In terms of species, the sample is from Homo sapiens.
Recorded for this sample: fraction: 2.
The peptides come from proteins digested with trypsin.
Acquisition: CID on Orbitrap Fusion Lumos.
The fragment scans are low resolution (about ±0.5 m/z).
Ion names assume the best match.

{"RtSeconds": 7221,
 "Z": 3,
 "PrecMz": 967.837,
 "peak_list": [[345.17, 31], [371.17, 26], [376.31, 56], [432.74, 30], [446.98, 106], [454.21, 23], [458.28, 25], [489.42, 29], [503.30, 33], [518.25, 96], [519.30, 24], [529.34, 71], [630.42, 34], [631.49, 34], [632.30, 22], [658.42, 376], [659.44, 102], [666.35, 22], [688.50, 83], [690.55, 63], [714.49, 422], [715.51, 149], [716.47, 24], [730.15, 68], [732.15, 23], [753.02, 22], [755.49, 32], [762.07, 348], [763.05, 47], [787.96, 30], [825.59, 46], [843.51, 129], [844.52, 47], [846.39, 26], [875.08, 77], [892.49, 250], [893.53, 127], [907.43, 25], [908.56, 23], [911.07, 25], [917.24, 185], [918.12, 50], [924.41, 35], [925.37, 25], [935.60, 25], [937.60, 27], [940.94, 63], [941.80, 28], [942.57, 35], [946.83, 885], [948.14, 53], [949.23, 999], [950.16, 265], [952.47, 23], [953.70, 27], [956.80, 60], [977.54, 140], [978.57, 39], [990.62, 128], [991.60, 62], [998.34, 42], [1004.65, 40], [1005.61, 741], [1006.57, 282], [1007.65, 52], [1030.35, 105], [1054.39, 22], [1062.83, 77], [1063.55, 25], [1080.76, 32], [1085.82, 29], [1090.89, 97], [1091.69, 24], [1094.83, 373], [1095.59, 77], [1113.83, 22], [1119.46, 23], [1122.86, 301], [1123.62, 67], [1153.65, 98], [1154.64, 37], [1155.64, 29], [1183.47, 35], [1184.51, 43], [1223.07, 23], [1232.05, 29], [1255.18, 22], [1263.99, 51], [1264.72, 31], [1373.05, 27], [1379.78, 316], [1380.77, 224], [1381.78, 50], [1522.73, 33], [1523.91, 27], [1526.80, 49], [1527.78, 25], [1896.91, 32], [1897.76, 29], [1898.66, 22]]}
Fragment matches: 345.17 b1; 376.31 y1; 446.98 b6^2+; 458.28 b2; 489.42 y2; 503.30 b7^2+; 529.34 b3; 630.42 a4; 658.42 b4; 659.44 b4 isotope; 688.50 b10^2+; 714.49 y4; 715.51 y4 isotope; 755.49 b5; 762.07 b11^2+; 825.59 y5-H2O; 843.51 y5; 844.52 y5 isotope; 875.08 b13^2+; 892.49 b6; 893.53 b6 isotope; 949.23 y13^2+; 977.54 a7; 990.62 y6; 991.60 y6 isotope; 1005.61 b7 or y14^2+; 1030.35 b15^2+; 1094.83 b16^2+; 1122.86 y16^2+; 1153.65 y7; 1154.64 y7 isotope; 1264.72 y8-H2O; 1379.78 y9; 1380.77 y9 isotope; 1522.73 b11; 1523.91 b11 isotope; 1526.80 y10; 1527.78 y10 isotope; 1896.91 y13; 1897.76 y13 isotope
Candidate sequences:
1) (+229.16)-DIAEPHIPC(+57.02)LM(+15.99)PEYFEPQIK(+229.16), near certain, 99%
Chemical formula: C127[13C]8H207N27[15N]2O37S2 | Theoretical neutral mass: 2900.4858 Da | Share of listed intensity explained: 63% | Protein match: Small ribosomal subunit protein mS39 (PTCD3, Q96EY7) | Location: 131-150 | Species: Homo sapiens | Measured neutral mass: 2900.489 Da | Order taken from the database: P8-L10, P12-E13, P17-Q18